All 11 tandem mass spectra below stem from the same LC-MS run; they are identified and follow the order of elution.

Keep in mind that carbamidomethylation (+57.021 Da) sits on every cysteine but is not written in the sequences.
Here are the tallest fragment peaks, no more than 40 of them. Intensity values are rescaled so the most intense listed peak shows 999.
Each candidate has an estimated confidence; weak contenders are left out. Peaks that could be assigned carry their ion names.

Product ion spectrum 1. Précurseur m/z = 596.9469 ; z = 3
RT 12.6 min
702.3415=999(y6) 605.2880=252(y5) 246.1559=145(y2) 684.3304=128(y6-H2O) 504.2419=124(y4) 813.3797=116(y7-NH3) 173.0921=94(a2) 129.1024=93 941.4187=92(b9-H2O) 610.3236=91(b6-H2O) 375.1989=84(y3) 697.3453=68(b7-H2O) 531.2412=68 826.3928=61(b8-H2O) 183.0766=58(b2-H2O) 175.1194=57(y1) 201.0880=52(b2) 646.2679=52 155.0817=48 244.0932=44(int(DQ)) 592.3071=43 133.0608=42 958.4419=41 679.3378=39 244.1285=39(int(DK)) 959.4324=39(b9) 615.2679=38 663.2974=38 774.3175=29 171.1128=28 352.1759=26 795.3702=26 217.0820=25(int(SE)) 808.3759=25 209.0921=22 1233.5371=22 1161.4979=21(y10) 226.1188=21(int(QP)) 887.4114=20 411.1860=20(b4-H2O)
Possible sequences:
* EALDKASEDQPTEEAR: 99%

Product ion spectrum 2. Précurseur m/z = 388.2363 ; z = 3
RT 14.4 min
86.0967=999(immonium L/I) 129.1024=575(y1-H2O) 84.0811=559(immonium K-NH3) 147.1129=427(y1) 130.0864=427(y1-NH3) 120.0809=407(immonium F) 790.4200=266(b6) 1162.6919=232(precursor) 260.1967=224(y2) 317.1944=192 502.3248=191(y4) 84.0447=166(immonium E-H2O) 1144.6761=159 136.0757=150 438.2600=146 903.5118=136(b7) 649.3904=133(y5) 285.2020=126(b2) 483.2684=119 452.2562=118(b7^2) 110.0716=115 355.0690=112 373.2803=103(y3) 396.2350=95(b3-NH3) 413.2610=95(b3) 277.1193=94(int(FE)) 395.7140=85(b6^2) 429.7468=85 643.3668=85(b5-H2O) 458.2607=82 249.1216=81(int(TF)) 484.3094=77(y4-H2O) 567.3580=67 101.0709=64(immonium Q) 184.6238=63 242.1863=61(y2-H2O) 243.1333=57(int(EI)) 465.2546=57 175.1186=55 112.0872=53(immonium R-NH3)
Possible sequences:
* RKQTFEILK: 99%

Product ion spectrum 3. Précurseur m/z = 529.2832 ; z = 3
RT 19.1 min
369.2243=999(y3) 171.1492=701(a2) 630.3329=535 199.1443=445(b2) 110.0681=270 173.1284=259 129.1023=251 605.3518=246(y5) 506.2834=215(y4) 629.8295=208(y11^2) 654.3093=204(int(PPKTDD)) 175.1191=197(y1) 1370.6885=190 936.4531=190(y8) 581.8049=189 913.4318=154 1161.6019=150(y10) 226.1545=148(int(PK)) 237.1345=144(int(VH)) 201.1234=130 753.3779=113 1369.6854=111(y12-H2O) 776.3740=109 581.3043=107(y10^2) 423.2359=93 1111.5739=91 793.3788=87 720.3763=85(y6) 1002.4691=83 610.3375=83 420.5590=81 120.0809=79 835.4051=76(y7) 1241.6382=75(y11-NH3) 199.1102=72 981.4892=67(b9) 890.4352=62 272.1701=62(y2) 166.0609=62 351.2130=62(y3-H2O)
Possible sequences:
* VVEPPKTDDVHPPR: 99%

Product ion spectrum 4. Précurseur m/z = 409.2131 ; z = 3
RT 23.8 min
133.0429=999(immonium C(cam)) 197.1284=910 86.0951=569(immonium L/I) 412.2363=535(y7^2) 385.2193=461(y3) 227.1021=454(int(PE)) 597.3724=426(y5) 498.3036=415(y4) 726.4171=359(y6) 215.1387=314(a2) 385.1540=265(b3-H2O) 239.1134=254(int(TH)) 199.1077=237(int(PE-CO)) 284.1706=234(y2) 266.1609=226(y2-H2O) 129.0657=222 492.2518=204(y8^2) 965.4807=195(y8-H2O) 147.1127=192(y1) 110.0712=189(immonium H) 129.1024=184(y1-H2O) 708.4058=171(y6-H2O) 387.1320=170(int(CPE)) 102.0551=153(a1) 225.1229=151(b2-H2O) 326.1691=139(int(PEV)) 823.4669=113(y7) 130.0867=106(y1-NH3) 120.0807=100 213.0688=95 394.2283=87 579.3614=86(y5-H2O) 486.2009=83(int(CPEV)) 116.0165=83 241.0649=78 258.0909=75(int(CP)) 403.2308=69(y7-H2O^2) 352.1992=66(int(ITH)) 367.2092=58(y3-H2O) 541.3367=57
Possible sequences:
* EICPEVITHK: 99%

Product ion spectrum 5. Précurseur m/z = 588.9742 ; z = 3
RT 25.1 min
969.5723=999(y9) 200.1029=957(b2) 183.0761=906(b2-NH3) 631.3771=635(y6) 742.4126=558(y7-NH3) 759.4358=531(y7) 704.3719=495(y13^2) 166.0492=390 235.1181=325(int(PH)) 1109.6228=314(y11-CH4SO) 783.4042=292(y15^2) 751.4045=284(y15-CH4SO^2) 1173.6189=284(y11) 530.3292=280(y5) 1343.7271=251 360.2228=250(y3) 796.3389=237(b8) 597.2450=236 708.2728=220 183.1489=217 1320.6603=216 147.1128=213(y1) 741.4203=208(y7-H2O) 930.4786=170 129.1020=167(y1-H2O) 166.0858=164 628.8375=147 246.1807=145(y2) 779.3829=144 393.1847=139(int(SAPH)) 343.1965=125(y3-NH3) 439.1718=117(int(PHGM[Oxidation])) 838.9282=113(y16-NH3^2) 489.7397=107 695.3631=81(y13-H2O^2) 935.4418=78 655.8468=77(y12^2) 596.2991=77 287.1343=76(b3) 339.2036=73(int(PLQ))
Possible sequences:
* AQSAPHGM[Oxidation]PLQTGLNVK: 99%

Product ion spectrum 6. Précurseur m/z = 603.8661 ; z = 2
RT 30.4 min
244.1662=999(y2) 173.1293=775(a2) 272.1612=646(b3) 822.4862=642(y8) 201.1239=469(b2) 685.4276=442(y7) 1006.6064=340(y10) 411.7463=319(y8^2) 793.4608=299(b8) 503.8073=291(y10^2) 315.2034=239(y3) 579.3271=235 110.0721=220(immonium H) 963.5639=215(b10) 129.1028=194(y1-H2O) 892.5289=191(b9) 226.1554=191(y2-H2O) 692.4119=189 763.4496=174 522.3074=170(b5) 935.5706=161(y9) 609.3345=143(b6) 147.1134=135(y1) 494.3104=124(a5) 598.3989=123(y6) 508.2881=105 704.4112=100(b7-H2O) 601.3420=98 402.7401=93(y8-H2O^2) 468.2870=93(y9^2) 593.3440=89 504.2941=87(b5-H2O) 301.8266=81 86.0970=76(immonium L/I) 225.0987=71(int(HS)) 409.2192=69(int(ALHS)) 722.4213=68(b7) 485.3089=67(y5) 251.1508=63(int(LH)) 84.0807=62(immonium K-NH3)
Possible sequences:
* TVALHSLAVAPK: 99%

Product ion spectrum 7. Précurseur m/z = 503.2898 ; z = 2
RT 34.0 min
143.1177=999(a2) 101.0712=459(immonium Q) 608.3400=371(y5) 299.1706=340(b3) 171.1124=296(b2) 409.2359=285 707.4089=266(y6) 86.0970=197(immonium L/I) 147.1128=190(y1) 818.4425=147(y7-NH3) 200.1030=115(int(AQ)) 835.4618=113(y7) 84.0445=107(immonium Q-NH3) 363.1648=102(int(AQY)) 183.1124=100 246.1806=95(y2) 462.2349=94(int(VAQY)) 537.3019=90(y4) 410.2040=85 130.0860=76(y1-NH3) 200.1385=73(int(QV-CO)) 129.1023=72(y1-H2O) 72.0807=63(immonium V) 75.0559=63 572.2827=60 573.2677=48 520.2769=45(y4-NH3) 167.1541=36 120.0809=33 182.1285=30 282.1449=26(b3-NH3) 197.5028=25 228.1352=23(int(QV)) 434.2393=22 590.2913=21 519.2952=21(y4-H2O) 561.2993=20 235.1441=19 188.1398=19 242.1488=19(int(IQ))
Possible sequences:
* GIQVAQYVK: 99%

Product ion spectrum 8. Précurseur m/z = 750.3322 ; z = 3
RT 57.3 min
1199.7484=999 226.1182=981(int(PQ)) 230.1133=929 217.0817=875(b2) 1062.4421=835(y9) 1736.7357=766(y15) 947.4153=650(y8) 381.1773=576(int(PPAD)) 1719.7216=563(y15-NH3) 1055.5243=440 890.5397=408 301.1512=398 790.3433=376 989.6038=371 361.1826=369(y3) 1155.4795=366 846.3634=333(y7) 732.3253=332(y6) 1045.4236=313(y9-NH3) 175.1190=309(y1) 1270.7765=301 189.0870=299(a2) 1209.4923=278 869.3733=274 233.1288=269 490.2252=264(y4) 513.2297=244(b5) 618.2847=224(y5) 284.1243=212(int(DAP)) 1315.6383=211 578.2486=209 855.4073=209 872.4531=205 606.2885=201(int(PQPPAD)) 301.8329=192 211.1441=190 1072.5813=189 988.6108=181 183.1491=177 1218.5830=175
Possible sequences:
* TDAPQPPADFFDTNNQEGER: 99%

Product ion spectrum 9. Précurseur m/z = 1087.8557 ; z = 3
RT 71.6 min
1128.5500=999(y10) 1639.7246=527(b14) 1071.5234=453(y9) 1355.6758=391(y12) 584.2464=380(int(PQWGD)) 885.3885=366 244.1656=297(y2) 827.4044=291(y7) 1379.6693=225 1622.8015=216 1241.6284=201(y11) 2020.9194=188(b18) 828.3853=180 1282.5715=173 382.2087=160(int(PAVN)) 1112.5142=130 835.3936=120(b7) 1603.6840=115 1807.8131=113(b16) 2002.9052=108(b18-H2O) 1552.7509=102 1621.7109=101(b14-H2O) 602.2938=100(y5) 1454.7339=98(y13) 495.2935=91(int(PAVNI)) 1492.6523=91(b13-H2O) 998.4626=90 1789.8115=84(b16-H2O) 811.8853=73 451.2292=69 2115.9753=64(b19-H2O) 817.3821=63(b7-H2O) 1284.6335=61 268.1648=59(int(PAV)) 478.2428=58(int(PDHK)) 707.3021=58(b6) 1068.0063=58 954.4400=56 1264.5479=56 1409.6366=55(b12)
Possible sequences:
* ELDPDHKPDFTNTEPAVNIGPFPQWGDPK: 90%

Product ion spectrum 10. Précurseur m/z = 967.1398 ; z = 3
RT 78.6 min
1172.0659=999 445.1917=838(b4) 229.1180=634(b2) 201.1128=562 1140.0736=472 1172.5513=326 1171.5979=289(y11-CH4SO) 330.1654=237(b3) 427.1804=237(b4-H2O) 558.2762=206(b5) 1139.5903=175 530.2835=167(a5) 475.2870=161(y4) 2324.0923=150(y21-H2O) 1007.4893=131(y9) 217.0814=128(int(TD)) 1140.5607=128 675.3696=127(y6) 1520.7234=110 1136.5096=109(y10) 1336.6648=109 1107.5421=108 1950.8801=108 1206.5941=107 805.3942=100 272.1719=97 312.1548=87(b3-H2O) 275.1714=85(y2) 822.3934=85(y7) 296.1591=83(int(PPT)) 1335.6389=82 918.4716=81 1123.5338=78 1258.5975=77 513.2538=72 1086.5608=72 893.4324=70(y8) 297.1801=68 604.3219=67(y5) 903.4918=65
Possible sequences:
* DITDLPPTPITHFSEVENAM[Oxidation]AETVQK: 90%

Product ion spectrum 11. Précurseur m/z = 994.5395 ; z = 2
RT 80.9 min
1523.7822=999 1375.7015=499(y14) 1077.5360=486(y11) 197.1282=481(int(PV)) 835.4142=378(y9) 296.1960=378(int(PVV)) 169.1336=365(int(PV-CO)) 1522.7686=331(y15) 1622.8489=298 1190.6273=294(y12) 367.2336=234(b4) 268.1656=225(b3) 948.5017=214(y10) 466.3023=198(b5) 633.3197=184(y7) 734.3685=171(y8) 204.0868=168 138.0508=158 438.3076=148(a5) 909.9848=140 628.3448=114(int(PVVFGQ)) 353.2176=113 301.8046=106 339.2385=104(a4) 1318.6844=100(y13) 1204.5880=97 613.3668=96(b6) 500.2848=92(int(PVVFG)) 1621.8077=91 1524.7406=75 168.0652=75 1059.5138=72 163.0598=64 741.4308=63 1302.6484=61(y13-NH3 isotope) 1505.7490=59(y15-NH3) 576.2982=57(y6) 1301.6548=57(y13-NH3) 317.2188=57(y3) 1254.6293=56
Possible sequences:
* GLPVVFGQIEITTGSGDAVK: 99%

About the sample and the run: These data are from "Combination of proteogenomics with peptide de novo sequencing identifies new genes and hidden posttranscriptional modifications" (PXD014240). Sample from Sordaria macrospora. The sample: strain: R19027 (wild type); genotype: wild type; genome: PRJNA391581; material: mycelium; time: 7 days; medium: BMM liquid medium; method: trypsin digestion, pH 8. The peptides come from proteins digested with trypsin.